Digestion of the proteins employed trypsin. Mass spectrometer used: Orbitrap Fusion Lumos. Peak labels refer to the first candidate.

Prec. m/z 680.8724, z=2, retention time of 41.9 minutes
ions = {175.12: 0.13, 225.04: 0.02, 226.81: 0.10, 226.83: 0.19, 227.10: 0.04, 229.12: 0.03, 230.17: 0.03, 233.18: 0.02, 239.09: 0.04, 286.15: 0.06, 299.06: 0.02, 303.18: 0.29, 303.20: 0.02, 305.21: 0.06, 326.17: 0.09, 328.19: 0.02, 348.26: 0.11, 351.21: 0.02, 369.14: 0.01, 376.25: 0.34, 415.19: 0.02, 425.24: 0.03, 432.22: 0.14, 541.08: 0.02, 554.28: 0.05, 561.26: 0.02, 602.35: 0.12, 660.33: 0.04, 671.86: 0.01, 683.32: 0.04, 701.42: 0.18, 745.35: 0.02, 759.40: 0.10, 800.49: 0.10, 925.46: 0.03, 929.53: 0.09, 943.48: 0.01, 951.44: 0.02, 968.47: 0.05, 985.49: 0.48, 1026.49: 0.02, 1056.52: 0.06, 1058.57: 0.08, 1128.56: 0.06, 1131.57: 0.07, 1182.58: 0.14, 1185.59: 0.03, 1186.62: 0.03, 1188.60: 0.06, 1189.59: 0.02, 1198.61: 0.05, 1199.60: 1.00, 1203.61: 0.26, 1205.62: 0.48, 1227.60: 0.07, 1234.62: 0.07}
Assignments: y1 +R 175.12; y2 +Q 303.18; y3 +E 432.22; y4 +E 561.26; y5 +V 660.33; y6 +V 759.40; y8 +PE 985.49; b1 +[TMTpro]-A 376.25; b3 +PE 602.35; b4 +V 701.42; b5 +V 800.49; b6 +E 929.53; b7 +E 1058.57; b8 +Q 1186.62; y2-NH3 286.15; y3-NH3 415.19; y8-NH3 968.47; a1 348.26; precursor-H2O^2+ 671.86; int PE 227.10; int EV 229.12; int PEV 326.17; int EVV 328.19; int PEVV 425.24; int PEVVE 554.28; int PEVVEE 683.32; tag ion 305.21
Best candidate: [TMTpro]-APEVVEEQR (99%)
Modified residues: a TMTpro tag on the N-terminus
Share of listed intensity explained: 48%
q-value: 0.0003
Observed mass: 1359.730 Da
Order not shown by the fragments: P2-E3